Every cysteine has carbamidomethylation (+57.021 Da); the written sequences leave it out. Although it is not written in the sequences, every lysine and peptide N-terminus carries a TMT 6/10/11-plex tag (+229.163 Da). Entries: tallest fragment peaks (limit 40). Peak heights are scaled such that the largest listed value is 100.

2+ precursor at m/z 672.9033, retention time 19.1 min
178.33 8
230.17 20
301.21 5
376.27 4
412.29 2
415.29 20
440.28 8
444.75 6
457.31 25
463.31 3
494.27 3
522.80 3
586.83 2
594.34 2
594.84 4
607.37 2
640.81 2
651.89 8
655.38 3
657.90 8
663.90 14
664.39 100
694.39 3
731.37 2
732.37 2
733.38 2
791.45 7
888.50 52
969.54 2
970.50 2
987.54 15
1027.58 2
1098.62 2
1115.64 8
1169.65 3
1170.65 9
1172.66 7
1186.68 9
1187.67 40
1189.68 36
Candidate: ARPPSGSSK (near certain)
Elemental formula: C52[13C]8H103N15[15N]2O17
Theoretical neutral mass: 1343.7927 Da
Precursor mass error: -0.5 ppm
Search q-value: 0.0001
From protein: Zinc finger CCCH-type antiviral protein 1 (ZC3HAV1, Q7Z2W4)
Position in protein: 306-314
Measured neutral mass: 1343.792 Da
Order not fixed by the main ion series: G6-S7
Peak labels:
- 230.17: tag ion
- 301.21: b1+
- 376.27: y1+
- 440.28: b2-NH3+
- 444.75: y7++
- 457.31: b2+
- 463.31: y2+
- 522.80: y8++
- 607.37: y4+
- 663.90: parent-H2O++
- 664.39: parent-NH3++
- 694.39: y5+
- 791.45: y6+
- 888.50: y7+
- 969.54: b8+
- 1027.58: y8-NH3+

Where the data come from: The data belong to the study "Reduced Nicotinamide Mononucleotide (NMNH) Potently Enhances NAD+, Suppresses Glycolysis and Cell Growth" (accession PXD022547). In terms of species, the sample is from Homo sapiens. Proteolytic enzyme: trypsin. Instrument used: Orbitrap Fusion Lumos. Fragmentation used: HCD.